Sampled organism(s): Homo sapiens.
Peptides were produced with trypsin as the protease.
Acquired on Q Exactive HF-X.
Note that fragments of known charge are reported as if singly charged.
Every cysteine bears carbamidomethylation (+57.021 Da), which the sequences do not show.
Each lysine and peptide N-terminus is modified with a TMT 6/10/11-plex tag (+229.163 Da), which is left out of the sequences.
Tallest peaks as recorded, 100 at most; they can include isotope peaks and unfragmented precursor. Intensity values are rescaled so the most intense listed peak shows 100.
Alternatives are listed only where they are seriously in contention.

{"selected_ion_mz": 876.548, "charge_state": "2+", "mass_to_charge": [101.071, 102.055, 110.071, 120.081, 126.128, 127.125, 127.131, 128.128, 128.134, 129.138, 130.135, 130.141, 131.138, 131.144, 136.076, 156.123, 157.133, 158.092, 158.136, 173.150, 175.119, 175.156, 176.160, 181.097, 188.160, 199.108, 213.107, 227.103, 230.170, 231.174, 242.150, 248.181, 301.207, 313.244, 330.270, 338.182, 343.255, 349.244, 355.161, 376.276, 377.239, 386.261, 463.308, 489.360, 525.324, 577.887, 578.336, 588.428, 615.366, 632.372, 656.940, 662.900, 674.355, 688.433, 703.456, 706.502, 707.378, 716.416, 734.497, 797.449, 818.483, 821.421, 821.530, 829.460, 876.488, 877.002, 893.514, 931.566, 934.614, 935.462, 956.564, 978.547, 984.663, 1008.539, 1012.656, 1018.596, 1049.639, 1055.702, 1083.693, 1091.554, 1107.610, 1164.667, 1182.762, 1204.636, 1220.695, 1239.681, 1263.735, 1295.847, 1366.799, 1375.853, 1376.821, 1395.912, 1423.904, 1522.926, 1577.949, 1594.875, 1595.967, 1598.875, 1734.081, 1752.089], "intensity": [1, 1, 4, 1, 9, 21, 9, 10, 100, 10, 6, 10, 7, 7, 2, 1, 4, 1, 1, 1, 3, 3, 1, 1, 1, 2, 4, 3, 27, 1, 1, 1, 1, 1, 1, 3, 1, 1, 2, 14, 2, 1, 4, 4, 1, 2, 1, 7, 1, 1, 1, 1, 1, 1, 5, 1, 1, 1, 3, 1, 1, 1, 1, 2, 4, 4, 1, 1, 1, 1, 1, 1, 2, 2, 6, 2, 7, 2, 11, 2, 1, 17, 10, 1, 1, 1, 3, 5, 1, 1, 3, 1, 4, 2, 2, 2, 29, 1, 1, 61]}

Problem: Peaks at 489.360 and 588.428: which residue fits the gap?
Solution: The spacing of 99.068 matches valine (V), whose residue mass is 99.068.

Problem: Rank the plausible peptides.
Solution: FKSLDDVIK
Match confidence: very high
Other candidates: nothing close

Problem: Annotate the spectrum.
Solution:
376.276 → y1
489.360 → y2
588.428 → y3
703.456 → y4
818.483 → y5
931.566 → y6
1018.596 → y7
1375.853 → y8
688.433 → y8++
377.239 → b1
734.497 → b2
821.530 → b3
934.614 → b4
1049.639 → b5
525.324 → b5++
1164.667 → b6
1263.735 → b7
632.372 → b7++
1376.821 → b8
349.244 → a1
706.502 → a2
1752.089 → parent
120.081 → immonium F
230.170 → whole tag
126.128 → tag reporter
127.125 → tag reporter
127.131 → tag reporter
128.128 → tag reporter
128.134 → tag reporter
129.138 → tag reporter
130.135 → tag reporter
130.141 → tag reporter
131.138 → tag reporter
131.144 → tag reporter
231.174 → whole tag isotope

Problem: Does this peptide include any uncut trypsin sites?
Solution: The peptide has 1, after K2.

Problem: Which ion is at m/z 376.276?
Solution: The m/z 376.276 peak is y1, meaning the last residue (K), charge 1+.

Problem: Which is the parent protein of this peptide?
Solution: Aldehyde dehydrogenase 1A1 (ALDH1A1, P00352), residues 411 to 419.